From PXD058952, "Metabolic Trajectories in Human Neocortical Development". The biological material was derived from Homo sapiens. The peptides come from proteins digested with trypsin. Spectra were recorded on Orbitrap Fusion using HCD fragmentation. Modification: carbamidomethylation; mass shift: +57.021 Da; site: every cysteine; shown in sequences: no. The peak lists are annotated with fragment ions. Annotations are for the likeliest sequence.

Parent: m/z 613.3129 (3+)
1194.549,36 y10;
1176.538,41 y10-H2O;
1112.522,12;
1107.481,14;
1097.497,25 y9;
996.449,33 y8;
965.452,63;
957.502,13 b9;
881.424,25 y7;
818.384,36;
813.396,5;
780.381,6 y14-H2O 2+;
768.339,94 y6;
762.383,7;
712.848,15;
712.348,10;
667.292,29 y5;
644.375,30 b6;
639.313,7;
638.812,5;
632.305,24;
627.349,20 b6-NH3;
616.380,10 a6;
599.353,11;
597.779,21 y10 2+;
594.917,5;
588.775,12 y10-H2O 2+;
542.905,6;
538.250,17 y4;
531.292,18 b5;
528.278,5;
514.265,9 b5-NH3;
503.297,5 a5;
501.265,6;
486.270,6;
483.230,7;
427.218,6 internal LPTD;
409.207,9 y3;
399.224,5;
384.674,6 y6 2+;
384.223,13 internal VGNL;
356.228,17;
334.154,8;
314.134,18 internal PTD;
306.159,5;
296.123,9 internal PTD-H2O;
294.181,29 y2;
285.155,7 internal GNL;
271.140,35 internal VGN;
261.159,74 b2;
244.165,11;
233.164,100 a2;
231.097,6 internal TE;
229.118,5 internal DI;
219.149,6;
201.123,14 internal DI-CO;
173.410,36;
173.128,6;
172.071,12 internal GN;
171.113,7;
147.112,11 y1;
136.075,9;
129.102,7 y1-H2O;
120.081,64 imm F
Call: LFVGNLPTDITEEDFK (almost certain)
Modified residues: none; Molecular formula: C84H128N18O28; Intensity explained: 71%; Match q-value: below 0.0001; Protein: Paraspeckle component 1 (PSPC1, Q8WXF1); Protein positions: 84-99; Order not shown by the fragments: L1-F2, V3-N5